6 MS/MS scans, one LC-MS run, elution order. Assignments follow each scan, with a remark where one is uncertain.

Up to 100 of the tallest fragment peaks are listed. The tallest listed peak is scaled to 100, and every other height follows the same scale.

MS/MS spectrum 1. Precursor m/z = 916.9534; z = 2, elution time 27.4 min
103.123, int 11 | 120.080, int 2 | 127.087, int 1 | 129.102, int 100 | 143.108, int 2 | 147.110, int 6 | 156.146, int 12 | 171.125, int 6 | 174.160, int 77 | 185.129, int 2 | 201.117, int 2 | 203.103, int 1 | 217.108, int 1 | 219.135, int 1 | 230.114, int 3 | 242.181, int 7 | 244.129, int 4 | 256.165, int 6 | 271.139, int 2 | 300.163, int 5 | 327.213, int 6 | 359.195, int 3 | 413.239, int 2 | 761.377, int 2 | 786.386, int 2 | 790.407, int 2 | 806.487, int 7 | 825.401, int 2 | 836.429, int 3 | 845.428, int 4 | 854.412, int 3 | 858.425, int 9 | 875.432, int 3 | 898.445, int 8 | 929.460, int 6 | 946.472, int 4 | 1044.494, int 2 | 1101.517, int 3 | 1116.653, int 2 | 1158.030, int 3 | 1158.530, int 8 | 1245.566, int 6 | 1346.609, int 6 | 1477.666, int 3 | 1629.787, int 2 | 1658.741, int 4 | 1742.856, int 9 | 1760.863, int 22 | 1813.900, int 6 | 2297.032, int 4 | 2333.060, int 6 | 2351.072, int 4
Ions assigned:
761.377	y7
858.425	y8
929.460	y9
1044.494	y10
1101.517	y11
1158.530	y12
1245.566	y13
1346.609	y14
1477.666	y15
1760.863	y18
185.129	b2
256.165	b3
1742.856	y18-H2O
Possible sequences: {"AIAVMTSGGDAPGMNANVR via the M+1 peak": "90%"}

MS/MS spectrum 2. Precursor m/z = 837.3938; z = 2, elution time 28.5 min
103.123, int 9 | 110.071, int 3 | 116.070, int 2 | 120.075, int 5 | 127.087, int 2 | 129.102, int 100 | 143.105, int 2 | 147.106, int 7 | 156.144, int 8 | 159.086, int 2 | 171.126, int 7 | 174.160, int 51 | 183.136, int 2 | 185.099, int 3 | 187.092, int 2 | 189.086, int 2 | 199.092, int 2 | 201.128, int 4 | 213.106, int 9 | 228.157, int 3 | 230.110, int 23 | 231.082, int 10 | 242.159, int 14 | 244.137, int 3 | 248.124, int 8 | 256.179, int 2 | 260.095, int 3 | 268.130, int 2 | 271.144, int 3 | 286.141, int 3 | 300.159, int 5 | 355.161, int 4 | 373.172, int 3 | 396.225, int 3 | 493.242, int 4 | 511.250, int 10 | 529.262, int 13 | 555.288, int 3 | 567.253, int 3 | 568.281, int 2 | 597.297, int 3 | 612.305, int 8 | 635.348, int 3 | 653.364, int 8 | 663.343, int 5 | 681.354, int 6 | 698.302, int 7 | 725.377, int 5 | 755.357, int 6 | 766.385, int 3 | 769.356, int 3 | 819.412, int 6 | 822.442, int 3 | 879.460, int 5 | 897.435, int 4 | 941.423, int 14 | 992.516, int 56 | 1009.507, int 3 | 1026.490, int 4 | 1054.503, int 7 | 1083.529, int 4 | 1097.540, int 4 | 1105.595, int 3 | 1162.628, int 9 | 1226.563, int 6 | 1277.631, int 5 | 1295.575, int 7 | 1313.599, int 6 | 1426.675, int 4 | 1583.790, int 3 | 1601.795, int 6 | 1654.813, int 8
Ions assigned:
248.124	y2
529.262	b5
755.357	b7
941.423	b9
1054.503	b10
1226.563	b12
1313.599	b13
1426.675	b14
230.110	y2-H2O
511.250	b5-H2O
1295.575	b13-H2O
769.356	b15-NH3++
Possible sequences: {"DDVKAPEGELGDSLQT": "90%"}

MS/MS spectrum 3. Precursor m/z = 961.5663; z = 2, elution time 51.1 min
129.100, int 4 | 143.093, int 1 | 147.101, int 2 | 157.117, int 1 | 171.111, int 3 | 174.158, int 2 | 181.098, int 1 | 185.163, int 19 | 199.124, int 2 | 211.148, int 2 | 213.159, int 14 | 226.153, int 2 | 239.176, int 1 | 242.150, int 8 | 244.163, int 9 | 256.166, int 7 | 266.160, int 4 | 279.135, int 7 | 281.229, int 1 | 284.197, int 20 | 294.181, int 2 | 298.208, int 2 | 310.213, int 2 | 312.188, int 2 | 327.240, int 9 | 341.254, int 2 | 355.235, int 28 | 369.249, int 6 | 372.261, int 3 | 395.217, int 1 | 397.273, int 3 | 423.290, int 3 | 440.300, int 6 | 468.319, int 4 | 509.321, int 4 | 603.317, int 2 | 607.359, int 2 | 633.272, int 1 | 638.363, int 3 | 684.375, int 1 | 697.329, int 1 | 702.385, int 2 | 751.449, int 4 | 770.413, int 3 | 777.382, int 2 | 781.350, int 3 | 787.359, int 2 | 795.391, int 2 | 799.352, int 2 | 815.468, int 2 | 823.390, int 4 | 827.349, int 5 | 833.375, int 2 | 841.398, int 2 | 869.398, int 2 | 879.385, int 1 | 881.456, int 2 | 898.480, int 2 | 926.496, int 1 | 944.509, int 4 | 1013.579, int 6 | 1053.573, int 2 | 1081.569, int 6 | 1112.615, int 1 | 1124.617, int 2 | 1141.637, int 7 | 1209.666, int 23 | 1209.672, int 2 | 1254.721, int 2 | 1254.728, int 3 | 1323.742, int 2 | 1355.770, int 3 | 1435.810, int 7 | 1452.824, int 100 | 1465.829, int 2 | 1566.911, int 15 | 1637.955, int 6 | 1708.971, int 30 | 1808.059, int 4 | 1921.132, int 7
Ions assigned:
244.163	y2
372.261	y3
509.321	y4
638.363	y5
751.449	y6
1013.579	y8
1141.637	y9
1254.721	y10
1355.770	y11
1452.824	y12
213.159	b2
284.197	b3
355.235	b4
468.319	b5
1124.617	y9-NH3
185.163	a2
327.240	a4
242.150	int IQ
256.166	int AAL
266.160	int HK
603.317	int PTIQY
702.385	int PTIQYV
Possible sequences: {"IVAALPTIQYVLEHKPK via the M+2 peak": "90%"}

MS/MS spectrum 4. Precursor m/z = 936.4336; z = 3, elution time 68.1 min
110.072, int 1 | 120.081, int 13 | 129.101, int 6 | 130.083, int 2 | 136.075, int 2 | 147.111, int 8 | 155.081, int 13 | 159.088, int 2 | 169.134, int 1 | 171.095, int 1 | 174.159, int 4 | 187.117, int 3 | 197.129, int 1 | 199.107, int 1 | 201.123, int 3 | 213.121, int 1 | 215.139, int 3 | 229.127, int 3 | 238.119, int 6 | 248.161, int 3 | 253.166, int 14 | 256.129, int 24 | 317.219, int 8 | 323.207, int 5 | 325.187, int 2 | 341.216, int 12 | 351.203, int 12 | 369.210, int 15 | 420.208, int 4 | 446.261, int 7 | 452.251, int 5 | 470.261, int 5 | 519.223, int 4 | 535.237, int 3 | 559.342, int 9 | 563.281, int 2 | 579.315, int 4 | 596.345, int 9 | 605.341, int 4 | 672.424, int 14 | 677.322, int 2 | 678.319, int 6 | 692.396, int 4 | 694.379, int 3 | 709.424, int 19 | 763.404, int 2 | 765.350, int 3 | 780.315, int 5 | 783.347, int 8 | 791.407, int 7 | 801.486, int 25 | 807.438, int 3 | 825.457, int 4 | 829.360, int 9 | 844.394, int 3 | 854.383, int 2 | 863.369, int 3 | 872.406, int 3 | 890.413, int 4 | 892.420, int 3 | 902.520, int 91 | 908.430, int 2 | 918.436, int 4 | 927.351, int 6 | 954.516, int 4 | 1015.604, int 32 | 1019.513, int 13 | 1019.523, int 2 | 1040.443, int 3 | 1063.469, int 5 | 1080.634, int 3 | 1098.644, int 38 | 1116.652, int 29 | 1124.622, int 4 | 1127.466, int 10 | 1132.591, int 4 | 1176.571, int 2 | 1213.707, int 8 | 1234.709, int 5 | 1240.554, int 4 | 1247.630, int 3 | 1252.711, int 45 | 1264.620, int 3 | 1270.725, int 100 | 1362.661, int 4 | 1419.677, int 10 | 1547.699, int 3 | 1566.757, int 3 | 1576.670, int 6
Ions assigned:
147.111	y1
248.161	y2
420.208	y4
535.237	y5
780.315	y7
927.351	y8
1040.443	y9
1127.466	y10
1240.554	y11
678.319	b5
791.407	b6
1019.513	b8
1132.591	b9
1247.630	b10
1362.661	b11
1419.677	b12
1566.757	b13
129.101	y1-H2O
1063.469	y10-CH4SO
763.404	a6
120.081	imm(F)
136.075	imm(Y)
Possible sequences: {"RTEYQLLDIDDGFLSLM[+15.9949]NMDGDTK via the M+1 peak": "85%"}

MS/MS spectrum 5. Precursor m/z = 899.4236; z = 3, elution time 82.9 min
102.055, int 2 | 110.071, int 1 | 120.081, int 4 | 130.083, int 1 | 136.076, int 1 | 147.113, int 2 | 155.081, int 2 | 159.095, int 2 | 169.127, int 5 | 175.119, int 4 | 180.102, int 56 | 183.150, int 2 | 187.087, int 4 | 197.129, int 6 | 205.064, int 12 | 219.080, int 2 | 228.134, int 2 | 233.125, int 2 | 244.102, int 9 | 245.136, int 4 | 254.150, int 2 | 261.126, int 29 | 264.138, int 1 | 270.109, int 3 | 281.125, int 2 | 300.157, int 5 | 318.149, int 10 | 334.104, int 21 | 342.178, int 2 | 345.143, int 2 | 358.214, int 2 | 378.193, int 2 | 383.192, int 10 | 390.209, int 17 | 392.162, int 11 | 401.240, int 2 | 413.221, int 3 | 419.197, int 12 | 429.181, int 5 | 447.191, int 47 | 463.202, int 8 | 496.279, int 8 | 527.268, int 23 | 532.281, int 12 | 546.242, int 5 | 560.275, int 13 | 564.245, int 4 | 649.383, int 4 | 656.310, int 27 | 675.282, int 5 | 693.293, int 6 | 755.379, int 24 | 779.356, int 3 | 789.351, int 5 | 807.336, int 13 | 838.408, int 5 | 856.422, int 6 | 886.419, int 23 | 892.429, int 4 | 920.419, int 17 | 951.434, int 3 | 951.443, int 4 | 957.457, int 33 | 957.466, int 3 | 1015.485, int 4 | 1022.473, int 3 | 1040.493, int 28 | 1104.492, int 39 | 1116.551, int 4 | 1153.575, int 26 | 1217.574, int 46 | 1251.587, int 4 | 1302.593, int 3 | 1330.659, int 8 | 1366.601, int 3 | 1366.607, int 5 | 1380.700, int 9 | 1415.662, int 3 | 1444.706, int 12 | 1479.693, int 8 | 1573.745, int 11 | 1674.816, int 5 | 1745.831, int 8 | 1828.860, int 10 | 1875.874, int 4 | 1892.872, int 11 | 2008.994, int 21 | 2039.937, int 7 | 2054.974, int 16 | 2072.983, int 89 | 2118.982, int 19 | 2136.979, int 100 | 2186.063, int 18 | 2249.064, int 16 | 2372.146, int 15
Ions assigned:
175.119	y1
390.209	y4
527.268	y5
264.138	y5++
656.310	y6
755.379	y7
378.193	y7++
886.419	y8
957.457	y9
1104.492	y10
1217.574	y11
1330.659	y12
1444.706	y13
1573.745	y14
1745.831	y16
951.434	b8
1022.473	b9
1366.601	b12
1479.693	b13
1040.493	y10-CH4SO
1153.575	y11-CH4SO
1380.700	y13-CH4SO
300.157	int GEL
345.143	int TEN
358.214	int LPF
463.202	int IM[+15.9949]AM
102.055	imm(E)
110.071	imm(H)
120.081	imm(F)
Possible sequences: {"IMGELPFM[+31.9898]ATENIIM[+15.9949]AMVEHGASR": "80%"}

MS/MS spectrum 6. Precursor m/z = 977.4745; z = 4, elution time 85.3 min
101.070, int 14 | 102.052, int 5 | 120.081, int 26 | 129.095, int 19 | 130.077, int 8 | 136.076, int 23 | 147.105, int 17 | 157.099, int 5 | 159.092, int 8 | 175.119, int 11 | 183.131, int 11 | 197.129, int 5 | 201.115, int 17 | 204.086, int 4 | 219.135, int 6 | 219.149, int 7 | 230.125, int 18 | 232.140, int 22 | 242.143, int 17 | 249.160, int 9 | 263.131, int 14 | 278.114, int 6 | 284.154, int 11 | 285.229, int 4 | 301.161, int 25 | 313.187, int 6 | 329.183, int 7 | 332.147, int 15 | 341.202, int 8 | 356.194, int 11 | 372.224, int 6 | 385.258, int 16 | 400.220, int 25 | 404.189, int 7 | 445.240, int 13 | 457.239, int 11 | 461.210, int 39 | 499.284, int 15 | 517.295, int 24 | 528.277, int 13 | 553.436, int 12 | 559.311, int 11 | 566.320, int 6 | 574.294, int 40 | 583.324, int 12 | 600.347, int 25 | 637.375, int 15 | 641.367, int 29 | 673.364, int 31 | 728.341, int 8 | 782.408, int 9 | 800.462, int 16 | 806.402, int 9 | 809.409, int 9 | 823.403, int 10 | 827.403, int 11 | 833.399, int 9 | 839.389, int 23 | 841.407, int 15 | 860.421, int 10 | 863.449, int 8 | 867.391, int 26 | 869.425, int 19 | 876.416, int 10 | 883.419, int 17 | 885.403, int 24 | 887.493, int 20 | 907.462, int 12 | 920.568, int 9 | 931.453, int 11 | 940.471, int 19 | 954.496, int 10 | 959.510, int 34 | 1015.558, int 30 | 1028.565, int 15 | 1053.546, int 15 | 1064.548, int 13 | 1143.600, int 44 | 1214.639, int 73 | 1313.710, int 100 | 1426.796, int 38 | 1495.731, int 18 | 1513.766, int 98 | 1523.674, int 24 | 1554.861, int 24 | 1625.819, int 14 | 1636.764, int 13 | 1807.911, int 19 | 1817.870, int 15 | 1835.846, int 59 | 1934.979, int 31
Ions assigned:
175.119	y1
232.140	y2
404.189	y4
461.210	y5
574.294	y6
673.364	y7
887.493	y9
1015.558	y11
1143.600	y12
1513.766	y16
1523.674	b12
1636.764	b13
1835.846	b15
499.284	y11-H2O++
1495.731	y16-H2O
219.149	a2
313.187	int IQA
101.070	imm(Q)
120.081	imm(F)
136.076	imm(Y)
Possible sequences: {"VFMEQPHYTENFIQAIMEAIPEGSQGATLVIGGDGR via the M+1 peak": "85%"}

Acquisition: Protein cleavage by trypsin.